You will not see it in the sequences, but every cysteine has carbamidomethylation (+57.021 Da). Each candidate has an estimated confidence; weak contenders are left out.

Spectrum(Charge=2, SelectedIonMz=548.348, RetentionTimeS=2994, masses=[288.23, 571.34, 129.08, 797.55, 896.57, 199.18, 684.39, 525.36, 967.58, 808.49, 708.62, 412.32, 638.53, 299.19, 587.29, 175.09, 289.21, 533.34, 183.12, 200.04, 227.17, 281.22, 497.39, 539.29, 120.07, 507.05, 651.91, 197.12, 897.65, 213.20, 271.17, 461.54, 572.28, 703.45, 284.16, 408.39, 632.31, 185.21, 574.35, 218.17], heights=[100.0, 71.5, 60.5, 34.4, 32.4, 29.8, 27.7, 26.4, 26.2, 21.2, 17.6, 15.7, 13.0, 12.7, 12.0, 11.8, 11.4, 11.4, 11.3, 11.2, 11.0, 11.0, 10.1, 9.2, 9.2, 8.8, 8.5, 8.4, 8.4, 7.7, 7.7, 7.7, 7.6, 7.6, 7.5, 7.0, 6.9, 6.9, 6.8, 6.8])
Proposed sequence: KAVLLPADIR
Estimated confidence: confident
Also possible: nothing close
Elemental formula: C50H90N14O13 | Monoisotopic mass: 1094.6812 Da | Bonds covered: 7 of 9 | Protein match: SDR family oxidoreductase (N4G62_01790, A0ABU5LLE8)
Peak assignments: 175.09: y1, 183.12: b2-NH3, 281.22: b3-H2O, 288.23: y2, 299.19: b3, 412.32: b4, 497.39: a5, 525.36: b5, 539.29: precursor-H2O^2, 571.34: y5, 572.28: y5 iso1, 684.39: y6, 797.55: y7, 808.49: b8, 896.57: y8, 897.65: y8 iso1, 967.58: y9

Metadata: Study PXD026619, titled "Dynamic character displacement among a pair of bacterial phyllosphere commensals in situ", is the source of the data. The study covers Rhizobium sp. Leaf68 and Sphingomonas sp. Leaf257. Enzymatic digestion was performed using trypsin. Acquired on Orbitrap Fusion with HCD. Fragment tolerance: 0.5 m/z.